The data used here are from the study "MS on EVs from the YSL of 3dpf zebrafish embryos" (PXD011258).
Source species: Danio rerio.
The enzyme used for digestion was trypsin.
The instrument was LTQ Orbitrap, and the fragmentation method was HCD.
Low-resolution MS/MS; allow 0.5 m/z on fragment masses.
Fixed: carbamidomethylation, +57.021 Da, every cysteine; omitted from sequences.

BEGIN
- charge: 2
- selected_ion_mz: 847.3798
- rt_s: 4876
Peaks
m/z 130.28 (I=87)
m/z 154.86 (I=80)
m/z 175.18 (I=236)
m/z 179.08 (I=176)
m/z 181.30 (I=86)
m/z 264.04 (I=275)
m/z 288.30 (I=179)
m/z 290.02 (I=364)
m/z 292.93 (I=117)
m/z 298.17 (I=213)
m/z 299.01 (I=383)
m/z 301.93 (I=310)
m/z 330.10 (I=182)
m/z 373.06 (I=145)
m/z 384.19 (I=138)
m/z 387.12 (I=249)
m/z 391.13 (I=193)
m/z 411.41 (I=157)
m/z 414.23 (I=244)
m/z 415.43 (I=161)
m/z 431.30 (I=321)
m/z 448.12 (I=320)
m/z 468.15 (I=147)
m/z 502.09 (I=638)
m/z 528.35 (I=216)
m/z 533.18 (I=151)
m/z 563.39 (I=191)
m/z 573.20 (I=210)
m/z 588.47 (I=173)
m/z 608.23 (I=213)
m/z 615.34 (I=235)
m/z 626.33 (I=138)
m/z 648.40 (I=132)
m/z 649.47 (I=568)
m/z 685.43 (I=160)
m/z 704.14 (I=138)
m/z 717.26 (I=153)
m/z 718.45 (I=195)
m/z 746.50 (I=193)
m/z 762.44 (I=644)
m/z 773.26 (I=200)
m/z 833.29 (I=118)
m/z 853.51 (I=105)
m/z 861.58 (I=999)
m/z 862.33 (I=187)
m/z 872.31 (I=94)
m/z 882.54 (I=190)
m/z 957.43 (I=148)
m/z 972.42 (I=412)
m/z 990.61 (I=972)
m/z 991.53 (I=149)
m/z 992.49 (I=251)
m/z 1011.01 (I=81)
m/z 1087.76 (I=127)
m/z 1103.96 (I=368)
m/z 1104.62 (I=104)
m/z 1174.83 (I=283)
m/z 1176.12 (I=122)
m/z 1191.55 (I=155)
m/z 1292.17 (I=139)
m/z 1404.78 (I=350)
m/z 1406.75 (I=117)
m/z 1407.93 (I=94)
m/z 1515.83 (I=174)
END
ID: ECDDAIEVLSNCIR
Match confidence: 99%
Modifications: only the fixed ones
Elemental formula: C67H112N20O27S2
Matched intensity: 51%
Bonds covered: 10 of 13
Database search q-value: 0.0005
Protein's organism: Danio rerio
Order not shown by the fragments: E1-C2, S10-N11
Matched peaks: y1 +R 175.18, y2 +I 288.30, y3 +C 448.12, y5 +SN 649.47, y6 +L 762.44, y7 +V 861.58, y7++ 431.30, y8 +E 990.61, y9 +I 1103.96, y10 +A 1174.83, y12 +DD 1404.78, b2 +EC 290.02, b6 704.14, b7 +E 833.29, b12 1406.75, b3-H2O 387.12, b4-H2O 502.09, b5-H2O 573.20, a5 563.39, a10 1104.62, y8 iso1 991.53, b12 iso1 1407.93